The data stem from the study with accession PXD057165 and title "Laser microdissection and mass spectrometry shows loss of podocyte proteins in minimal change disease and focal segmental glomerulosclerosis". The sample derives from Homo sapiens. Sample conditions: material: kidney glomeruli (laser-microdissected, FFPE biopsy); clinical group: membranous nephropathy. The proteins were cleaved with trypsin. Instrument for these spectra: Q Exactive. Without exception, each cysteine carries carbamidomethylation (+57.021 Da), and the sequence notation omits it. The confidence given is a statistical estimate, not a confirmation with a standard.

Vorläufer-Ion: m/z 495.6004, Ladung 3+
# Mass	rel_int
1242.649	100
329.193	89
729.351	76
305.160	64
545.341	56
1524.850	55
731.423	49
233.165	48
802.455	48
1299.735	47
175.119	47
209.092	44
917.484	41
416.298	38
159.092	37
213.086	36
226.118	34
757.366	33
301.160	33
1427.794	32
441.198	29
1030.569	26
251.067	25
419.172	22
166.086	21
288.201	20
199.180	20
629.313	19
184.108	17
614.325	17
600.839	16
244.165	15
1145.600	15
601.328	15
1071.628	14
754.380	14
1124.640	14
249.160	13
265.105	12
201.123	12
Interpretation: NKPDIDAWELRK
Est. probability: 99%
Elemental formula: C66H105N19O20
Theoretical neutral mass: 1483.7783 Da
Error: +0.7 ppm
Matched intensity: 36%
Backbone bonds with an ion: 8 of 11
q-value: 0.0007
Protein: Cytochrome c oxidase subunit 5A, mitochondrial (COX5A, P20674)
Position in protein: 61-72
Species: Homo sapiens
Precursor neutral mass: 1483.779 Da
Cleavage: one end was not made by the enzyme
Order not shown by the fragments: N1-K2, L10-K12
Explained peaks:
* 1242.65 = y10
* 545.34 = y4
* 731.42 = y5
* 802.46 = y6
* 917.48 = y7
* 416.30 = y3
* 159.09 = W immonium
* 226.12 = b2-NH3
* 441.20 = int. PDID
* 1030.57 = y8
* 1145.60 = y9
* 754.38 = b7